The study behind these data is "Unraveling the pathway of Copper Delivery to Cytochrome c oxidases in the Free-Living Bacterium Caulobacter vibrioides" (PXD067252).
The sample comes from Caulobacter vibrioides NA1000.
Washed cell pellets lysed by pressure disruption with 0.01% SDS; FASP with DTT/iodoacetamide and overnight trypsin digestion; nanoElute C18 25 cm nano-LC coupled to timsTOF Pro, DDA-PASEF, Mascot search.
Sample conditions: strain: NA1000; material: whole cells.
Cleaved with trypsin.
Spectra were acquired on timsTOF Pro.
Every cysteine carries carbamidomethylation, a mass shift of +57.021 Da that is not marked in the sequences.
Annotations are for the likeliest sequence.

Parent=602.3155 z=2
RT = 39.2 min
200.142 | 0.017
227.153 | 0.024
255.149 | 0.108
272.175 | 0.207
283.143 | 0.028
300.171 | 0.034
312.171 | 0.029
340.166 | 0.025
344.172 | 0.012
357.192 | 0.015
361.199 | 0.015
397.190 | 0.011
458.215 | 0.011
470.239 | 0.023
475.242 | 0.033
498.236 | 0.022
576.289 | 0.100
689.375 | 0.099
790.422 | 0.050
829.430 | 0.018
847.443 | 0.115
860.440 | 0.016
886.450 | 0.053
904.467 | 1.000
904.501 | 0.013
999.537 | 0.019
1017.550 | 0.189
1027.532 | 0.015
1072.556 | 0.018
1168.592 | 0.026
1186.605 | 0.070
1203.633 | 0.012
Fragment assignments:
y2: 361.199
y3: 475.242
y4: 576.289
y5: 689.375
y6: 790.422
y7: 847.443
y8: 904.467
y9: 1017.550
b2: 300.171
b3: 357.192
y2-NH3: 344.172
y3-NH3: 458.215
y7-H2O: 829.430
y8-H2O: 886.450
y9-H2O: 999.537
a2: 272.175
p: 1203.633
Sequence: WLGGTLTNWR (very high)
Explained intensity: 82%
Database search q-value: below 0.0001
Protein: Small ribosomal subunit protein uS2 (rpsB, B8GWS3)
Location: 98-107
Protein's organism: Caulobacter vibrioides
Residues whose order the peaks leave open: W9-R10